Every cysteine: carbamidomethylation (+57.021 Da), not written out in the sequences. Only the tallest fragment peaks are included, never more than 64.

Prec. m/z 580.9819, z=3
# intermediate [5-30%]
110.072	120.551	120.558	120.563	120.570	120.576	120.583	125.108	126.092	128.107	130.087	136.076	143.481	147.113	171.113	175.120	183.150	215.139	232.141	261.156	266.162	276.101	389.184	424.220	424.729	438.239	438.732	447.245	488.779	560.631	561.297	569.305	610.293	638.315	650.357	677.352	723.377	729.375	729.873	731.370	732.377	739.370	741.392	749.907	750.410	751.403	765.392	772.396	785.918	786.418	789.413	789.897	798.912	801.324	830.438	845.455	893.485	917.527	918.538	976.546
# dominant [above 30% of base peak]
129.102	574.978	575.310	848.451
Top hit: (+42.01)-KLSQEHKPLVDYNK
Reliability: medium, 70%
Next best: K(+42.01)LSQEHKPLVDYNK, very low, 15%
Same sequence; the site is what is uncertain.
Protein's organism: Caenorhabditis elegans | Measured neutral mass: 1739.924 Da
Labelled peaks under the best match: 147.113 y1+ | 261.156 y2+ | 424.220 y3+ | 638.315 y5+ | 751.403 y6+ | 848.451 y7+ | 424.729 y7++ | 976.546 y8+ | 488.779 y8++ | 729.375 y12++ | 785.918 y13++ | 171.113 b1+ | 765.392 b6+ | 893.485 b7+ | 447.245 b7++ | 129.102 y1-H2O+ | 130.087 y1-NH3+ | 830.438 y7-H2O+ | 677.352 y11-NH3++ | 438.239 b7-H2O++ | 438.732 b7-NH3++ | 650.357 b11-H2O++ | 732.377 b12-NH3++ | 789.413 b13-NH3++ | 574.978 p-H2O+++ | 575.310 p-NH3+++ | 266.162 int(HK) | 110.072 Imm-H | 136.076 Imm-Y | 729.873 y12++ iso1 | 786.418 y13++ iso1

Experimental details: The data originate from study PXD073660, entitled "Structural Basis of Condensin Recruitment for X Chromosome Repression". The sample was prepared from Caenorhabditis elegans. Sample conditions: treatment: BS3 cross-linking; dose: 0.5 mM BS3; extract: in-gel trypsin digest of cross-linked bands. Digestion protease: trypsin. MS instrument: Orbitrap Ascend.